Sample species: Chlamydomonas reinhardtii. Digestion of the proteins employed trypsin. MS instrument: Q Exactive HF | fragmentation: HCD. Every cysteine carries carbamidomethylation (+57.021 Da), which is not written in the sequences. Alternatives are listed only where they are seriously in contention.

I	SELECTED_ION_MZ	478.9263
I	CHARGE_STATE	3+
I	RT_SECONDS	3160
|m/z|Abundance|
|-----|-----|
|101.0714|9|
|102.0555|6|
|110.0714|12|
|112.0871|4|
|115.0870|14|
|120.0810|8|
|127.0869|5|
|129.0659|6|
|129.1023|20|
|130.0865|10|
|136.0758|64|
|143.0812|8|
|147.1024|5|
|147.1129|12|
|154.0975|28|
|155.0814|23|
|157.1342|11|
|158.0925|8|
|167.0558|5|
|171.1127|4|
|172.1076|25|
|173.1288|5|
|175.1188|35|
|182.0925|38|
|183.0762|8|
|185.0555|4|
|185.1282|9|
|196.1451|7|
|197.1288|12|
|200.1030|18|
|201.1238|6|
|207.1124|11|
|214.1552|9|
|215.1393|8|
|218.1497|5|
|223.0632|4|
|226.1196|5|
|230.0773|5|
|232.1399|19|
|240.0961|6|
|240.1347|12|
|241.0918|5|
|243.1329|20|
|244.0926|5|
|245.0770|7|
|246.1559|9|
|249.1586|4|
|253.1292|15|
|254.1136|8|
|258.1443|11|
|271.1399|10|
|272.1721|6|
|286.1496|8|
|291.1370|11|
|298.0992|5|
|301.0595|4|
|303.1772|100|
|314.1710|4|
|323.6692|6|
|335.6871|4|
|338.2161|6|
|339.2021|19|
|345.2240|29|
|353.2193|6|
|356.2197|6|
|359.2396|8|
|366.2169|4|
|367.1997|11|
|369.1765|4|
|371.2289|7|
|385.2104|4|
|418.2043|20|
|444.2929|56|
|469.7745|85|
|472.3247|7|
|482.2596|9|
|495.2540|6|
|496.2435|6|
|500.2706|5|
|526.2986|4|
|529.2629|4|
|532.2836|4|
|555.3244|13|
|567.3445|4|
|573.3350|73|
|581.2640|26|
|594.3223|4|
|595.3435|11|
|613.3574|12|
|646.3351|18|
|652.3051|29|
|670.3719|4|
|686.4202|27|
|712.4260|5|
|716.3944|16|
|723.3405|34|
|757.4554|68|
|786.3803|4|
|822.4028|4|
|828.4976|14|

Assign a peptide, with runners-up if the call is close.
EKELLVAAYDQR
Match probability: 0.99
Other possibilities: none found

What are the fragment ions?
m/z 175.1188: y1
m/z 303.1772: y2
m/z 418.2043: y3
m/z 581.2640: y4
m/z 291.1370: y4(2+)
m/z 652.3051: y5
m/z 723.3405: y6
m/z 822.4028: y7
m/z 258.1443: b2
m/z 500.2706: b4
m/z 613.3574: b5
m/z 712.4260: b6
m/z 158.0925: y1-NH3
m/z 286.1496: y2-NH3
m/z 240.1347: b2-H2O
m/z 369.1765: b3-H2O
m/z 482.2596: b4-H2O
m/z 595.3435: b5-H2O
m/z 102.0555: a1
m/z 353.2193: internal KEL-H2O
m/z 356.2197: internal ELL
m/z 371.2289: internal KEL
m/z 101.0714: immonium Q
m/z 112.0871: immonium R-NH3
m/z 136.0758: immonium Y